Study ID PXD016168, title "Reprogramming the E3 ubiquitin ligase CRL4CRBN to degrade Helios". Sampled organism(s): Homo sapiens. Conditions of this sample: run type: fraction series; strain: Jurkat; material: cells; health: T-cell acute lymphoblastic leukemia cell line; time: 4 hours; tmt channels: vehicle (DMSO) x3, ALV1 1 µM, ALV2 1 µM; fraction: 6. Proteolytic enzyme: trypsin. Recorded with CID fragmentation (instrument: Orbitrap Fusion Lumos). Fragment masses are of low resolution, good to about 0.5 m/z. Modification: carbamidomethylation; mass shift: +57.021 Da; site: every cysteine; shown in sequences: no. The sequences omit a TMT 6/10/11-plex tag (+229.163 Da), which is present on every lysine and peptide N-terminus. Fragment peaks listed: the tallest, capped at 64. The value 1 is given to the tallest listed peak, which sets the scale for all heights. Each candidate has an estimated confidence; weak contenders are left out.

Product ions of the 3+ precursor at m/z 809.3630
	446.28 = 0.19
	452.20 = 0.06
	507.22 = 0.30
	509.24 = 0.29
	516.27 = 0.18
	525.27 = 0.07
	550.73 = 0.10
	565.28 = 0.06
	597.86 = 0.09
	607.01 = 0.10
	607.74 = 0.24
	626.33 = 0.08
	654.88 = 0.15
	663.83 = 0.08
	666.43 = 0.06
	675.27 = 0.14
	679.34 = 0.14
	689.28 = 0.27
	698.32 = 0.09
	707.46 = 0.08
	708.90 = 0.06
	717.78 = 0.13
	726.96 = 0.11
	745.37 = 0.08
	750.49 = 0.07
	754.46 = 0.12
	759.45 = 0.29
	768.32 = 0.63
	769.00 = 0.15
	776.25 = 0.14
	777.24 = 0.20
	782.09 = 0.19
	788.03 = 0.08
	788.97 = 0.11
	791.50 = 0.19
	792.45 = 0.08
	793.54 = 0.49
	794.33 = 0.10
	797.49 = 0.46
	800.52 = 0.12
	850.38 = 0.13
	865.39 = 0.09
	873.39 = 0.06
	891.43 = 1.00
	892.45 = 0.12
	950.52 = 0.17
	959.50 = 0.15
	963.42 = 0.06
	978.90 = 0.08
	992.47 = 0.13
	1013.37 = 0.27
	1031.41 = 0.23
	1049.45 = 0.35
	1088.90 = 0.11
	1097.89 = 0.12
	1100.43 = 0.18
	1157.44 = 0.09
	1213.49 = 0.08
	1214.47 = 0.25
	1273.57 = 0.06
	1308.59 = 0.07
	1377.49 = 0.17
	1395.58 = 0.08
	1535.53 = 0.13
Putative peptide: MGM[+15.9949]GNNYSGGYGTPDGLGGYGR
How sure: likely, 70%
Alternative assignments: M[+15.9949]GMGNNYSGGYGTPDGLGGYGR [long shot, 30%]
Observed mass: 2425.067 Da
Labelled peaks for the first candidate:
	446.28 = 0.19 y9++
	452.20 = 0.06 y4
	507.22 = 0.30 n/a
	509.24 = 0.29 y5
	516.27 = 0.18 y11-H2O++
	525.27 = 0.07 y11++
	550.73 = 0.10 n/a
	565.28 = 0.06 b3
	597.86 = 0.09 y12-H2O++
	607.01 = 0.10 y12++
	607.74 = 0.24 n/a
	626.33 = 0.08 y13-H2O++
	654.88 = 0.15 y14-H2O++
	663.83 = 0.08 y14++
	666.43 = 0.06 n/a
	675.27 = 0.14 n/a
	679.34 = 0.14 y7
	689.28 = 0.27 b11++
	698.32 = 0.09 y15-H2O++
	707.46 = 0.08 y15++
	708.90 = 0.06 b12-H2O++
	717.78 = 0.13 b12++
	726.96 = 0.11 n/a
	745.37 = 0.08 n/a
	750.49 = 0.07 n/a
	754.46 = 0.12 n/a
	759.45 = 0.29 b13-H2O++
	768.32 = 0.63 b13++
	769.00 = 0.15 n/a
	776.25 = 0.14 n/a
	777.24 = 0.20 n/a
	782.09 = 0.19 n/a
	788.03 = 0.08 n/a
	788.97 = 0.11 y16++
	791.50 = 0.19 n/a
	792.45 = 0.08 n/a
	793.54 = 0.49 n/a
	794.33 = 0.10 y8
	797.49 = 0.46 n/a
	800.52 = 0.12 n/a
	850.38 = 0.13 b6
	865.39 = 0.09 b15-H2O++
	873.39 = 0.06 y9-H2O
	891.43 = 1.00 y9
	892.45 = 0.12 y9 13C
	950.52 = 0.17 b17-H2O++
	959.50 = 0.15 b17++
	963.42 = 0.06 n/a
	978.90 = 0.08 b18-H2O++
	992.47 = 0.13 y10
	1013.37 = 0.27 b7
	1031.41 = 0.23 y11-H2O
	1049.45 = 0.35 y11
	1088.90 = 0.11 b20-H2O++
	1097.89 = 0.12 b20++
	1100.43 = 0.18 b8
	1157.44 = 0.09 b9
	1213.49 = 0.08 n/a
	1214.47 = 0.25 b10
	1273.57 = 0.06 n/a
	1308.59 = 0.07 y14-H2O
	1377.49 = 0.17 b11
	1395.58 = 0.08 y15-H2O
	1535.53 = 0.13 b13